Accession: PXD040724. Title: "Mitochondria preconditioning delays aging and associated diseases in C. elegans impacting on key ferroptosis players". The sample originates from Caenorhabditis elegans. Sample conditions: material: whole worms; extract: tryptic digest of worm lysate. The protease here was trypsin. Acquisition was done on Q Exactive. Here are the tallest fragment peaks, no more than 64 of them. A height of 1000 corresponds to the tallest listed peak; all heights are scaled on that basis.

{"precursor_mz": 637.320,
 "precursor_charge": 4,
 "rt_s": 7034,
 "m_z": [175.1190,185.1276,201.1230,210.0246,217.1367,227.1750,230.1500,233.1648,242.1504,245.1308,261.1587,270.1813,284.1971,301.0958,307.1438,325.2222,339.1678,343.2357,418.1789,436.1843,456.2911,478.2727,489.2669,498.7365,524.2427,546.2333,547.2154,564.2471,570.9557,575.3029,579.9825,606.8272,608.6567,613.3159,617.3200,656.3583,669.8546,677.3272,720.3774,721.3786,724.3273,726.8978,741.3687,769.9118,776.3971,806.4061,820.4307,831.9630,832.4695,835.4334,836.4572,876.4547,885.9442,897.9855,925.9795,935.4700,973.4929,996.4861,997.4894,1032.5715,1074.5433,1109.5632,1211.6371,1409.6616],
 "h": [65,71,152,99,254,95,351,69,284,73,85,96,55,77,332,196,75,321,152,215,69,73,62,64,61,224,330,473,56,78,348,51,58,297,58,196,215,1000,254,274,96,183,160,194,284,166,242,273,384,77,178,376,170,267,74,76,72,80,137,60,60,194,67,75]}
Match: TKLPYEQLDHIIC(cam)GTVIQEC(cam)K as its M+1 isotope (prob. 0.40); or TKLPYEQ(deam)LDHIIC(cam)GTVIQEC(cam)K (prob. 0.05)
Either deamidation, or the instrument picked a heavier isotope.
Explained peaks (best match):
| m/z | ion |
|---|---|
| 307.1438 | y2 +C(cam)K |
| 436.1843 | y3 +E |
| 564.2471 | y4 +Q |
| 677.3272 | y5 +I |
| 339.1678 | y5^2 |
| 776.3971 | y6 +V |
| 230.1500 | b2 +TK |
| 343.2357 | b3 +L |
| 613.3159 | b10^2 |
| 669.8546 | b11^2 +I |
| 806.4061 | b13^2 +IC(cam) |
| 418.1789 | y3-18 |
| 546.2333 | y4-18 |
| 547.2154 | y4-17 |
| 325.2222 | b3-18 |
| 478.2727 | b8-18^2 |
| 876.4547 | b15-18^2 |
| 925.9795 | b16-18^2 |
| 201.1230 | internal TV |
| 227.1750 | internal II |
| 242.1504 | internal QL |